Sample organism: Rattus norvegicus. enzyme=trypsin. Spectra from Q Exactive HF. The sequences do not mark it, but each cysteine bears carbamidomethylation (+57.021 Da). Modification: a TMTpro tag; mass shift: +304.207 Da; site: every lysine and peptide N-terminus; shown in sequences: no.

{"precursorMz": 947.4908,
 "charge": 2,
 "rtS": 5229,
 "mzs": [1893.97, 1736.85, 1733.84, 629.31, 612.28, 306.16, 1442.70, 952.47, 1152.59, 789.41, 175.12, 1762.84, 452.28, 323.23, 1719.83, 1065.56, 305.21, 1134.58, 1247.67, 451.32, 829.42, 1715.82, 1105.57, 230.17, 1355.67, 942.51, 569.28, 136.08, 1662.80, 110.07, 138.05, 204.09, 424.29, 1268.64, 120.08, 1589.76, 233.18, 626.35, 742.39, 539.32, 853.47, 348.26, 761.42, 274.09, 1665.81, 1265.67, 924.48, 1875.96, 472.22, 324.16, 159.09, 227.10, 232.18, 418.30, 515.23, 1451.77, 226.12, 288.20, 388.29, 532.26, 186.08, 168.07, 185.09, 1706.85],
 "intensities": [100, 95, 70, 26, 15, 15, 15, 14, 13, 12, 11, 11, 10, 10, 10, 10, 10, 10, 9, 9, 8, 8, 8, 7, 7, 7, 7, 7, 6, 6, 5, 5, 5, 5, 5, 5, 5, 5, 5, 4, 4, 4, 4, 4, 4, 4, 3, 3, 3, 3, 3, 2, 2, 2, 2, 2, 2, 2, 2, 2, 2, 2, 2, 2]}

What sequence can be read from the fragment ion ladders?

Neutral mass 1892.967 Da (precursor m/z 947.4908, 2+).

With water plus a proton (19.018) as the starting point, the y ladder from the C-terminus reads:
y1 175.12: +156.10 = R
y2 306.16: +131.04 = M
y4 532.26: +226.10 = a gap consistent with E + P
y5 629.31: +97.05 = P
y6 742.39: +113.08 = L/I
y7 829.42: +87.03 = S
y8 942.51: +113.09 = L/I
y9 1105.57: +163.06 = Y
y10 1268.64: +163.07 = Y
y11 1355.67: +87.03 = S
y12 1442.70: +87.03 = S
Mass difference, last y ion to MH+: 451.27 = F with the terminal +304.21

Reading from the N-terminal end, the b series starts at a proton (1.007):
b1 452.28: +451.27 = F with the terminal +304.21
b2 539.32: +87.04 = S
b3 626.35: +87.03 = S
b4 789.41: +163.06 = Y
b5 952.47: +163.06 = Y
b6 1065.56: +113.09 = L/I
b7 1152.59: +87.03 = S
b8 1265.67: +113.08 = L/I

The steps fix FSSYYLSLP[gap 226.10]MR, where a mass stands for residues that they leave open. I and L are not distinguished.

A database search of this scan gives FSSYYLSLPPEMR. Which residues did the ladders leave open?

226.10 Da is PE, whose residues add up to 226.095.
Total: 1892.967 Da calculated, 1892.967 Da from the precursor.

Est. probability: 99%
Peak annotations:
immonium F: 120.08
immonium Y: 136.08
y1: 175.12
tag ion: 305.21
y2: 306.16
int. PPE: 324.16
a1: 424.29
b1: 452.28
y4-NH3: 515.23
y4: 532.26
b2: 539.32
y5-NH3: 612.28
b3: 626.35
y5: 629.31
y6: 742.39
a4: 761.42
b4: 789.41
y7: 829.42
a5: 924.48
y8: 942.51
b5: 952.47
b6: 1065.56
y9: 1105.57
b7-H2O: 1134.58
b7: 1152.59
b8-H2O: 1247.67
b8: 1265.67
y10: 1268.64
y11: 1355.67
y12: 1442.70
precursor: 1893.97